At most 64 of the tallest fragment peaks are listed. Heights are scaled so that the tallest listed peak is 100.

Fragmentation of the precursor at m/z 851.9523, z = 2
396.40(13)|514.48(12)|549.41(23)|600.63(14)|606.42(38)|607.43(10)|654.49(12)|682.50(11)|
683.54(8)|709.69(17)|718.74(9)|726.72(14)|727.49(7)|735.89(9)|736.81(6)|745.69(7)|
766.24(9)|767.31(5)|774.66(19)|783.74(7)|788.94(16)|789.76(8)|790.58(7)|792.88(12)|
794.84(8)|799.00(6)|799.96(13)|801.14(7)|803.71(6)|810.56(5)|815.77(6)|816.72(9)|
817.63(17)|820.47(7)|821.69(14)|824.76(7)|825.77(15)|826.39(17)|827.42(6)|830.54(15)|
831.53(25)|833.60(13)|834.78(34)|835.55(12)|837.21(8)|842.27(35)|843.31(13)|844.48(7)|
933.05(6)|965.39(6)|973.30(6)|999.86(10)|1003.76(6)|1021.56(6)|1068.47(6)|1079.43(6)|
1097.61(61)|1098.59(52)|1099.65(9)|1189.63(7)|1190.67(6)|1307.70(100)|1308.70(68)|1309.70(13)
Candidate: GPLQPLPGTC(cam)PAPEIR, very likely
PTMs: carbamidomethylation on C10
Molecular formula: C75H123N21O22S
Theoretical neutral mass: 1701.8872 Da
Mass error: +1.7 ppm
Bond coverage: 4 of 15
Residues the ladder does not order: G1-Q4, P5-L6, P7-C10, P11-A12, P13-R16
Identified fragments:
396.40(13) "b4+"|514.48(12) "y4+"|549.41(23) "y10++"|600.63(14) "n/a"|606.42(38) "b6+"|607.43(10) "b6+ M+1"|654.49(12) "y12++"|682.50(11) "y6+"|
683.54(8) "n/a"|709.69(17) "n/a"|718.74(9) "n/a"|726.72(14) "n/a"|727.49(7) "n/a"|735.89(9) "n/a"|736.81(6) "n/a"|745.69(7) "n/a"|
766.24(9) "n/a"|767.31(5) "n/a"|774.66(19) "n/a"|783.74(7) "n/a"|788.94(16) "n/a"|789.76(8) "n/a"|790.58(7) "n/a"|792.88(12) "n/a"|
794.84(8) "n/a"|799.00(6) "n/a"|799.96(13) "n/a"|801.14(7) "n/a"|803.71(6) "n/a"|810.56(5) "n/a"|815.77(6) "n/a"|816.72(9) "n/a"|
817.63(17) "n/a"|820.47(7) "n/a"|821.69(14) "n/a"|824.76(7) "n/a"|825.77(15) "n/a"|826.39(17) "n/a"|827.42(6) "n/a"|830.54(15) "n/a"|
831.53(25) "n/a"|833.60(13) "n/a"|834.78(34) "n/a"|835.55(12) "n/a"|837.21(8) "n/a"|842.27(35) "n/a"|843.31(13) "n/a"|844.48(7) "n/a"|
933.05(6) "n/a"|965.39(6) "n/a"|973.30(6) "n/a"|999.86(10) "n/a"|1003.76(6) "n/a"|1021.56(6) "b10+"|1068.47(6) "n/a"|1079.43(6) "n/a"|
1097.61(61) "y10+"|1098.59(52) "y10+ M+1"|1099.65(9) "n/a"|1189.63(7) "b12+"|1190.67(6) "b12+ M+1"|1307.70(100) "y12+"|1308.70(68) "y12+ M+1"|1309.70(13) "n/a"

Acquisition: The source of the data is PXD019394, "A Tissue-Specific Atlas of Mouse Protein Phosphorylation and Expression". The sample was obtained from Mus musculus. Recorded for this sample: run type: fraction series; material: brain; extract: whole proteome, in-gel tryptic digest; fraction: 3. The digest was prepared with trypsin. Fragmentation by CID; spectra measured on LTQ Orbitrap. Fragment masses are of low resolution, good to about 0.5 m/z.